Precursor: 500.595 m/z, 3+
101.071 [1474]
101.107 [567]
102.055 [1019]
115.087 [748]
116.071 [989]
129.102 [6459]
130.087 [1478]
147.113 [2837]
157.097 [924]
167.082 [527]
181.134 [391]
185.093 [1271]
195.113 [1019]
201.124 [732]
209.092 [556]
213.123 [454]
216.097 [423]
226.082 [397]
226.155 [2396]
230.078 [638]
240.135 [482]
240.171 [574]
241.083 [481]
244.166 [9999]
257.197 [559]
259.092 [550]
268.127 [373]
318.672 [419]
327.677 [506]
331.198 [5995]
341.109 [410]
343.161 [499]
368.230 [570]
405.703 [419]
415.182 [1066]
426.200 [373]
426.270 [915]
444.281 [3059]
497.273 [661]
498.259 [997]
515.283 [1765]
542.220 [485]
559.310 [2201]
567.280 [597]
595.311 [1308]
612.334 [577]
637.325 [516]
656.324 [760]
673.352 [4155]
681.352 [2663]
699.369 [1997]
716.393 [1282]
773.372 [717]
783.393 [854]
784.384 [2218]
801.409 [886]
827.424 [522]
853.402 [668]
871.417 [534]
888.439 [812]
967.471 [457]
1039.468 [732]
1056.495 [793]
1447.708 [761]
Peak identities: y1 (147.113), y2 (244.166), y3 (331.198), y4 (444.281), y5 (559.310), y6 (673.352), y7 (801.409), y8 (888.439), b2 (257.197), b2(2+) (129.102), b4 (515.283), b5 (612.334), b6 (699.369), b7 (827.424), b9 (1056.495), y1-NH3 (130.087), y2-H2O (226.155), y3-H2O(2+) (157.097), y4-H2O (426.270), y6-NH3 (656.324), y7-H2O (783.393), y7-NH3 (784.384), y8-NH3 (871.417), b2-NH3 (240.171), b3-H2O (368.230), b4-H2O (497.273), b4-NH3 (498.259), b5-NH3 (595.311), b6-H2O (681.352), b7-NH3(2+) (405.703), b9-NH3 (1039.468), a1 (101.107), internal PS-H2O (167.082), internal PS (185.093), internal IS (201.124), internal SQ (216.097), internal ND (230.078), internal EE-H2O (241.083), internal EE (259.092), internal NDI (343.161), internal PSQND (542.220), imm. Q (101.071), imm. E (102.055)
Leading candidate: KKEEPSQNDISPK (firm, 99%)
Modifications: none | Theoretical neutral mass: 1498.7627 Da | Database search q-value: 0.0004 | Organism: Homo sapiens | Neutral mass: 1498.763 Da | Residues whose order the peaks leave open: none

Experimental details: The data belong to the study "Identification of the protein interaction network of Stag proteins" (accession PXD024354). This sample is of Homo sapiens origin. The study maps chromatin-bound STAG1 (SA1) interaction partners in HCT116 cells with and without acute auxin-induced RAD21 (cohesin) degradation. SA1 immunoprecipitations from untreated, auxin-treated, control siRNA and SA1 siRNA cells, plus IgG mock pulldowns, were compared by label-free quantification in three biological replicates. Sample conditions: strain: HCT116 RAD21-mAID-mClover OsTIR1; material: chromatin-bound protein immunoprecipitate. The enzyme used for digestion was trypsin. MS/MS acquired on Q Exactive. Fragment peaks have been charge-reduced to 1+ wherever their charge could be determined.